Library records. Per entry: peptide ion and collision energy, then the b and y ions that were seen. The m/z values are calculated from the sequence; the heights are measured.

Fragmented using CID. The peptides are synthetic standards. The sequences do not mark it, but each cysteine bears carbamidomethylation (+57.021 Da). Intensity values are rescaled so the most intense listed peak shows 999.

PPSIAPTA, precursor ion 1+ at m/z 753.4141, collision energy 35
<pre>
282.14: 120 (b3+)
288.16: 100 (y3+)
359.19: 30 (y4+)
395.23: 300 (b4+)
466.27: 999 (b5+)
563.32: 30 (b6+)
656.36: 110 (y7+)
664.37: 90 (b7+)
</pre>

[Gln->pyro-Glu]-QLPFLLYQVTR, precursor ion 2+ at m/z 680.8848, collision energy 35
<pre>
276.17: 90 (y2+)
322.18: 20 (b3+)
375.24: 70 (y3+)
469.24: 210 (b4+)
503.29: 260 (y4+)
568.83: 639 (y9++)
582.33: 579 (b5+)
625.37: 10 (y10++)
666.36: 999 (y5+)
695.41: 420 (b6+)
779.44: 270 (y6+)
858.48: 180 (b7+)
892.53: 80 (y7+)
986.53: 20 (b8+)
1085.60: 120 (b9+)
1186.65: 80 (b10+)
</pre>

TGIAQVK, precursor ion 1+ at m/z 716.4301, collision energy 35
<pre>
246.18: 40 (y2+)
272.16: 230 (b3+)
343.20: 360 (b4+)
374.24: 200 (y3+)
445.28: 480 (y4+)
471.26: 529 (b5+)
558.36: 150 (y5+)
570.32: 999 (b6+)
615.38: 70 (y6+)
</pre>

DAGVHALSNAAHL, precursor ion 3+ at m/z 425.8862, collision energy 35
<pre>
132.10: 10 (y1+)
187.07: 140 (b2+)
244.09: 20 (b3+)
263.14: 20 (y5++)
269.16: 10 (y2+)
306.66: 30 (y6++)
332.67: 40 (b7++)
340.20: 70 (y3+)
363.20: 10 (y7++)
376.19: 40 (b8++)
398.72: 20 (y8++)
411.24: 60 (y4+)
467.25: 40 (y9++)
468.73: 40 (b10++)
480.22: 10 (b5+)
516.78: 80 (y10++)
525.28: 50 (y5+)
545.29: 999 (y11++)
572.78: 40 (b12++)
580.81: 30 (y12++)
612.31: 70 (y6+)
664.34: 20 (b7+)
</pre>

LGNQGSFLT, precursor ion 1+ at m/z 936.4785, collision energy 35
<pre>
285.16: 12 (b3+)
380.22: 24 (y3+)
413.21: 36 (b4+)
467.25: 12 (y4+)
470.24: 36 (b5+)
524.27: 24 (y5+)
557.27: 71 (b6+)
652.33: 107 (y6+)
704.34: 143 (b7+)
766.37: 999 (y7+)
817.42: 725 (b8+)
823.39: 71 (y8+)
</pre>

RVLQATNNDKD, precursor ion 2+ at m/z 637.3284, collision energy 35
<pre>
262.14: 160 (y2+)
369.26: 220 (b3+)
377.17: 70 (y3+)
491.21: 60 (y4+)
497.32: 609 (b4+)
506.76: 50 (b9++)
559.28: 240 (y10++)
568.36: 420 (b5+)
570.81: 50 (b10++)
605.25: 180 (y5+)
669.40: 320 (b6+)
706.30: 140 (y6+)
777.34: 100 (y7+)
783.45: 210 (b7+)
897.49: 440 (b8+)
905.40: 50 (y8+)
1012.52: 999 (b9+)
1018.48: 60 (y9+)
1117.55: 20 (y10+)
</pre>

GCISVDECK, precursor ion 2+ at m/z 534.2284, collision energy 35
<pre>
218.06: 280 (b2+)
307.14: 60 (y2+)
331.14: 180 (b3+)
369.16: 20 (y6++)
418.18: 90 (b4+)
425.70: 30 (y7++)
436.19: 90 (y3+)
505.72: 40 (y8++)
517.24: 120 (b5+)
551.21: 300 (y4+)
632.27: 70 (b6+)
650.28: 160 (y5+)
737.31: 999 (y6+)
761.31: 20 (b7+)
850.40: 480 (y7+)
921.34: 40 (b8+)
</pre>

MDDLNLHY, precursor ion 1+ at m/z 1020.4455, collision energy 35
<pre>
319.14: 120 (y2+)
362.10: 10 (b3+)
432.22: 60 (y3+)
546.27: 50 (y4+)
589.23: 30 (b5+)
659.35: 170 (y5+)
702.31: 140 (b6+)
774.38: 370 (y6+)
839.37: 999 (b7+)
889.41: 30 (y7+)
</pre>